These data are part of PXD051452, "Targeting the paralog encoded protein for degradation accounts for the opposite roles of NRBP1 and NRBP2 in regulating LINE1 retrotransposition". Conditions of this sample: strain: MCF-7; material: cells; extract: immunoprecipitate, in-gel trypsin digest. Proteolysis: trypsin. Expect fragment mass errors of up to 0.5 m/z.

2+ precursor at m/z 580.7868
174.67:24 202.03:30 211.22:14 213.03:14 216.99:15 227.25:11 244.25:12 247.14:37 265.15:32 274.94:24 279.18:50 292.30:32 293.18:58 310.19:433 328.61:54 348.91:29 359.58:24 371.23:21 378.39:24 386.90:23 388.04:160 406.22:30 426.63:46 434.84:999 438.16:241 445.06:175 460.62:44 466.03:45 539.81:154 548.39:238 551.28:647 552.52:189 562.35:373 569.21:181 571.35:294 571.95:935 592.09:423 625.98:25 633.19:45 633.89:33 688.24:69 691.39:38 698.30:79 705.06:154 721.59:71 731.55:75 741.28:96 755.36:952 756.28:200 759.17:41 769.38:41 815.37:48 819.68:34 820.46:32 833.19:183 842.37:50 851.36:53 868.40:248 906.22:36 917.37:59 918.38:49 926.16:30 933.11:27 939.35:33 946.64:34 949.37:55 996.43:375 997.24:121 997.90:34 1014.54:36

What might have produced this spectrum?
EYLGM[Oxidation]LQYK
Conf.: 0.99

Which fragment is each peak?
a2 = 265.15; y2 = 310.19; b3-H2O = 388.04; b3 = 406.22; y7++ = 434.84; y3 = 438.16; b4-H2O = 445.06; y4 = 551.28; precursor-H2O++ = 571.95; y5 = 698.30; y6 = 755.36; y6 iso1 = 756.28; y7 = 868.40; b8-H2O = 996.43; b8-H2O iso1 = 997.24

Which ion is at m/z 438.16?
m/z 438.16 is labelled y3, which refers to the last 3 residues (QYK), charge 1+.

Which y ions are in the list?
y2, y3, y4, y5, y6 and y7.

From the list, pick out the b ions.
b3.

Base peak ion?
m/z 434.84 is y7++: the last 7 residues (LGMLQYK), charge 2+.